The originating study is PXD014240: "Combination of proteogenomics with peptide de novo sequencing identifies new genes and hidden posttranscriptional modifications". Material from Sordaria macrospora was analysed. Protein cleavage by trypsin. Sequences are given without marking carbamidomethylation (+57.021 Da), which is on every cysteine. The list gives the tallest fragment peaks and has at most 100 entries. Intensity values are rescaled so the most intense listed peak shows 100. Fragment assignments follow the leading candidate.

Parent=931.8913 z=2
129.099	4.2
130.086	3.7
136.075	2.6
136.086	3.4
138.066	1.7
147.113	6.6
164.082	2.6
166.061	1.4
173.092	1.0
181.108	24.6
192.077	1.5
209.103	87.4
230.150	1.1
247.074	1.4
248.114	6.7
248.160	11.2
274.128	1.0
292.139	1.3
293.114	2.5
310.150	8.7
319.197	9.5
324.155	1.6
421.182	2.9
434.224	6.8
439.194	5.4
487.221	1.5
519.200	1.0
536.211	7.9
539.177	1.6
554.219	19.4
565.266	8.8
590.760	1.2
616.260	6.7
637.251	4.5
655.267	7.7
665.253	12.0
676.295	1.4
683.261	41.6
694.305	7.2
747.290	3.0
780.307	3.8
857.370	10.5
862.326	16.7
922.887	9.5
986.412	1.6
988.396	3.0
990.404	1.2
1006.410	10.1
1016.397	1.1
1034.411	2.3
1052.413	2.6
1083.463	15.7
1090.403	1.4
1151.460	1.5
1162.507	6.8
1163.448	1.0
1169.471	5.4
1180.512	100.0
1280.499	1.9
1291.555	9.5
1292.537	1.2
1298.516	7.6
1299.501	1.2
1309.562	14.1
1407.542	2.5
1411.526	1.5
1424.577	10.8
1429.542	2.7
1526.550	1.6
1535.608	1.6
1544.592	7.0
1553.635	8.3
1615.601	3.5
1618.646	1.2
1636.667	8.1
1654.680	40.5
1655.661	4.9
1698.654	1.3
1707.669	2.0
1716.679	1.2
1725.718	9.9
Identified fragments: [(130.09, "y1-17"), (136.08, "immonium Y"), (147.11, "y1"), (173.09, "internal-AT"), (181.11, "a2"), (209.10, "b2"), (230.15, "y2-18"), (247.07, "internal-MD"), (248.16, "y2"), (292.14, "b3-18"), (293.11, "internal-EY"), (310.15, "b3"), (319.20, "y3"), (324.16, "internal-EPP"), (421.18, "b4-18"), (434.22, "y4"), (439.19, "b4"), (487.22, "internal-PPEY"), (536.21, "b5-18"), (539.18, "internal-YEMD"), (554.22, "b5"), (565.27, "y5"), (590.76, "y10^2+"), (616.26, "internal-PPEYE"), (655.27, "a6"), (665.25, "b6-18"), (676.30, "y6-18"), (683.26, "b6"), (694.31, "y6"), (780.31, "b7"), (857.37, "y7"), (922.89, "parent-18^2+"), (986.41, "y8"), (988.40, "b9-18"), (1006.41, "b9"), (1083.46, "y9"), (1151.46, "b10-18"), (1162.51, "y10-18"), (1169.47, "b10"), (1180.51, "y10"), (1280.50, "b11-18"), (1291.56, "y11-18"), (1292.54, "y11-17"), (1298.52, "b11"), (1309.56, "y11"), (1424.58, "y12"), (1429.54, "b12"), (1535.61, "y13-18"), (1544.59, "b13"), (1553.64, "y13"), (1615.60, "b14"), (1636.67, "y14-18"), (1654.68, "y14"), (1698.65, "b15-18"), (1716.68, "b15"), (1725.72, "y15")]
Proposed sequence: HATEDEPPEYEMDATK, 99%
Formula: C78H115N19O32S
Calculated mass: 1861.7676 Da
Precursor mass error: +0.2 ppm
Intensity explained: 89%
Backbone bonds with an ion: 15 of 15
Taxon: Sordaria macrospora